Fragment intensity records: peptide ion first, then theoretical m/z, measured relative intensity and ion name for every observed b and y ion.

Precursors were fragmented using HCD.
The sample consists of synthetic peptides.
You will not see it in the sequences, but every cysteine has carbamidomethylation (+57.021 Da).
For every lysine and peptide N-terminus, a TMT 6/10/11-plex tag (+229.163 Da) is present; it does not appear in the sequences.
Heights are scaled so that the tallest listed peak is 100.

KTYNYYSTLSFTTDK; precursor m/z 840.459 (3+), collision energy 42
294.218: 6 b_1²⁺
344.742: 11 b_2²⁺
376.276: 81 y_1
426.273: 23 b_3²⁺
483.295: 100 b_4²⁺
491.303: 21 y_2
564.826: 56 b_5²⁺
587.428: 15 b_1
592.350: 22 y_3
646.358: 25 b_6²⁺
688.476: 6 b_2
689.874: 19 b_7²⁺
693.398: 20 y_4
740.398: 4 b_8²⁺
840.456: 16 b_10²⁺
851.539: 4 b_3
927.498: 13 y_6
965.582: 18 b_4
1040.583: 3 y_7
1128.645: 6 b_5
1141.630: 1 y_8
1228.662: 2 y_9
1291.709: 2 b_6

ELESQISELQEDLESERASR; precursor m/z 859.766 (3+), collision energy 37
175.119: 25 y_1
245.148: 28 y_4²⁺
262.151: 5 y_2
309.670: 3 y_5²⁺
333.188: 14 y_3
353.186: 30 y_6²⁺
359.213: 33 b_1
417.707: 3 y_7²⁺
474.249: 100 y_8²⁺
489.289: 4 y_4
531.762: 16 y_9²⁺
596.284: 5 y_10²⁺
601.339: 37 b_3
660.313: 5 y_11²⁺
688.371: 28 b_4
716.855: 18 y_12²⁺
816.430: 61 b_5
824.892: 7 y_14²⁺
834.406: 1 y_7
881.434: 5 y_15²⁺
929.514: 21 b_6
945.464: 4 y_16²⁺
947.490: 12 y_8
988.980: 13 y_17²⁺
1016.546: 9 b_7
1053.501: 5 y_18²⁺
1062.517: 3 y_9
1110.043: 9 y_19²⁺
1123.055: 1 b_17²⁺
1145.589: 18 b_8
1202.090: 8 b_19²⁺
1258.673: 5 b_9
1319.619: 3 y_11
1630.801: 3 b_12

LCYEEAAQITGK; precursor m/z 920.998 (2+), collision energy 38
343.254: 100 b_1
376.276: 46 y_1
433.297: 78 y_2
459.285: 2 y_7²⁺
503.285: 61 b_2
534.345: 82 y_3
647.429: 32 y_4
666.348: 19 b_3
775.488: 18 y_5
795.391: 33 b_4
846.525: 22 y_6
917.562: 19 y_7
924.433: 47 b_5
995.471: 36 b_6
1046.604: 11 y_8
1066.508: 31 b_7
1175.647: 8 y_9
1194.566: 30 b_8
1307.650: 9 b_9
1338.710: 4 y_10
1408.698: 3 b_10
1498.741: 2 y_11

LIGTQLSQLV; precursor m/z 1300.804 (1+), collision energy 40
231.170: 20 y_2
343.254: 100 b_1
456.338: 34 b_2
513.360: 25 b_3
614.407: 18 b_4
742.466: 18 b_5
855.550: 5 b_6
942.582: 3 b_7

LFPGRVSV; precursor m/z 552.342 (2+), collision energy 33
118.086: 5 y_1
205.118: 46 y_2
304.187: 5 y_3
307.685: 2 y_6²⁺
343.254: 84 b_1
381.219: 3 y_7²⁺
400.753: 85 b_5²⁺
450.287: 13 b_6²⁺
490.323: 100 b_2
493.803: 36 b_7²⁺
517.309: 4 y_5
614.362: 65 y_6
644.397: 11 b_4
761.430: 62 y_7

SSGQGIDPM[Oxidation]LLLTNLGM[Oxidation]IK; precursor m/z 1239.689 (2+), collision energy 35
317.202: 7 b_1
376.276: 19 y_1
404.234: 4 b_2
461.256: 4 b_3
489.360: 8 y_2
589.314: 11 b_4
636.395: 2 y_3
646.336: 12 b_5
693.417: 6 y_4
759.420: 13 b_6
806.501: 3 y_5
874.447: 100 b_7
920.544: 4 y_6
971.500: 1 b_8
1021.591: 5 y_7
1118.535: 2 b_9
1134.675: 5 y_8
1231.619: 4 b_10
1247.760: 2 y_9
1344.703: 3 b_11
1457.787: 2 b_12
1604.932: 4 y_12

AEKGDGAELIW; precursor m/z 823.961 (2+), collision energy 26
205.097: 2 y_1
318.181: 3 y_2
430.250: 1 b_2
480.282: 19 b_5²⁺
544.311: 3 b_7²⁺
608.832: 25 b_8²⁺
609.340: 7 y_9²⁺
665.374: 70 b_9²⁺
721.916: 100 b_10²⁺
959.556: 3 b_5
1216.657: 2 b_8
1217.673: 1 y_9
1329.741: 3 b_9

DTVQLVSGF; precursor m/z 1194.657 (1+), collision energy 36
166.086: 1 y_1
345.197: 20 b_1
446.245: 41 b_2
545.313: 41 b_3
673.372: 100 b_4
786.456: 34 b_5
885.524: 9 b_6
972.556: 2 b_7

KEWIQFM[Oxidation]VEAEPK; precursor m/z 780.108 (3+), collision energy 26
473.328: 100 y_2
508.321: 14 b_4²⁺
572.350: 43 b_5²⁺
602.371: 29 y_3
645.884: 43 b_6²⁺
673.408: 43 y_4
719.402: 57 b_7²⁺
768.936: 57 b_8²⁺
802.451: 43 y_5
833.457: 57 b_9²⁺
868.976: 43 b_10²⁺
901.519: 43 y_6
933.497: 86 b_11²⁺